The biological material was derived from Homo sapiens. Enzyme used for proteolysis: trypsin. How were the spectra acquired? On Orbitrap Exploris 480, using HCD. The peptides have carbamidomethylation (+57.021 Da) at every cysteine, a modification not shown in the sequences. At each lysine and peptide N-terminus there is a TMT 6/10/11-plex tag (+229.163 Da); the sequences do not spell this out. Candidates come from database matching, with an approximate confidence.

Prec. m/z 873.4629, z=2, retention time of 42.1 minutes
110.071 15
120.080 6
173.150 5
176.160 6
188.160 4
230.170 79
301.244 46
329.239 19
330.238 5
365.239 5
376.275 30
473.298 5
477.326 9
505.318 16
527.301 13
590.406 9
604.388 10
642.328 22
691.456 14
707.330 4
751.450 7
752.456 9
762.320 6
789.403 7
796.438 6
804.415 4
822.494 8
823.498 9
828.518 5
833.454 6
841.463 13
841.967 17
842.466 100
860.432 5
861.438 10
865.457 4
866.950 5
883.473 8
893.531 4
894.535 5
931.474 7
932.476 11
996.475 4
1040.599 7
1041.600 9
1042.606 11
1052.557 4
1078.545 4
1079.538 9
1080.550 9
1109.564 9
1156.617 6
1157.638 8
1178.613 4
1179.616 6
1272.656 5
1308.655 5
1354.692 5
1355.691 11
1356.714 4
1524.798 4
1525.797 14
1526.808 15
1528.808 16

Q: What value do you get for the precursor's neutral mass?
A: Multiplying (m/z − 1.00728) by 2 gives a neutral mass of 1744.911 Da.

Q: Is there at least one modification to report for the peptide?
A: Yep: oxidation on M2.

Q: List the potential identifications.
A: VM(ox)DDFAAFVEK - near certain

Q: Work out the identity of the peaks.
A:
120.080 Imm-F
230.170 tag ion
301.244 a1
329.239 b1
376.275 y1
505.318 y2
527.301 b3-64
604.388 y3
642.328 b4-64
751.450 y4
789.403 b5-64
822.494 y5
823.498 y5 iso1
841.463 parent-64^2+
841.967 parent-64^2+ iso1
860.432 b6-64
893.531 y6
931.474 b7-64
1040.599 y7
1078.545 b8-64

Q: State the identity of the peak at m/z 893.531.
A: You are looking at y6 at m/z 893.531, which corresponds to the last 6 residues (AAFVEK), charge 1+.

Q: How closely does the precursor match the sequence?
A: The m/z calculates to 873.4629, so the error is +0.1 ppm.